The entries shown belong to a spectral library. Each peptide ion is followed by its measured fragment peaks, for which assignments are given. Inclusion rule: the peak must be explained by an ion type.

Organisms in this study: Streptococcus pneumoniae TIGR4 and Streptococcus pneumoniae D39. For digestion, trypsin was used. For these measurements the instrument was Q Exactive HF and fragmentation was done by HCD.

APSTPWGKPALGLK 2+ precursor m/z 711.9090
    (129.102;142) (y(1)-H2O)
    (141.102;527) (a(2))
    (147.113;145) (y(1))
    (159.091;159) (imm(W))
    (169.098;459) (b(2))
    (238.119;334) (b(3)-H2O)
    (284.138;260) (internal PW)
    (317.219;194) (y(3))
    (339.169;351) (b(4)-H2O)
    (430.303;116) (y(4))
    (469.260;299) (internal PWGK)
    (533.819;318) (y(10)(2+))
    (598.394;999) (y(6))
    (783.504;423) (y(8))
    (969.594;302) (y(9))
    (1066.647;684) (y(10))
Assignment confidence: 99%

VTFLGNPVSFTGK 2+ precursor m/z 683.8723
    (120.081;999) (imm(F))
    (173.128;178) (a(2))
    (183.113;193) (b(2)-H2O)
    (305.177;176) (y(3))
    (330.180;399) (b(3)-H2O)
    (452.249;141) (y(4))
    (539.277;320) (y(5))
    (735.400;495) (y(7))
    (906.459;340) (y(9))
Assignment confidence: 99%